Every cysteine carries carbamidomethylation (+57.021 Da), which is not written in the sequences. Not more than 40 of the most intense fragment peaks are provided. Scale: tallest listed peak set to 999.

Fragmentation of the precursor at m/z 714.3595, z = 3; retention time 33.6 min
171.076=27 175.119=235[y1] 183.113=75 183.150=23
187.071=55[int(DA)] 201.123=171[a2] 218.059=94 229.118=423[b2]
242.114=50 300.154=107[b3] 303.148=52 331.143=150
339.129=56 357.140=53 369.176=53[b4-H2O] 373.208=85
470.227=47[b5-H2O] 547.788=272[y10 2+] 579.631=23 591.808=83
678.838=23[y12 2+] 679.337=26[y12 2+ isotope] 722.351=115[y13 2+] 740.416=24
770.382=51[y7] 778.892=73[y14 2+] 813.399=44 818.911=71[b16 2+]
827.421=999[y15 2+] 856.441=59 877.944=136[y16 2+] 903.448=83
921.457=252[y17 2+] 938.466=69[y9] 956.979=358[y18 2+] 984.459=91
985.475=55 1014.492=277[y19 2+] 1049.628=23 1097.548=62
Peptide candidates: {"IDASTPLSFDRPAPPANTDR": "99%"}
Mods: none | Chemical formula: C92H145N27O32 | Backbone bonds with an ion: 13 of 19 | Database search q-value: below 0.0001 | Source protein: Lipoprotein (MXAN_2722, Q1D8T4) | Position in protein: 193-212 | Measured neutral mass: 2140.057 Da | Residues the ladder does not order: F9-D10, P12-A13, P14-A16, N17-D19

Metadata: Organism: Myxococcus xanthus DK 1622. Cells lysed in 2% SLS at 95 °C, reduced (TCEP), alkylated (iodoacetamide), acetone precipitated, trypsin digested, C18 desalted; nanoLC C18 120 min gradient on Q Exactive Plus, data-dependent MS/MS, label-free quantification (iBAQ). Conditions of this sample: strain: DK1622 derivative. Cleaved with trypsin.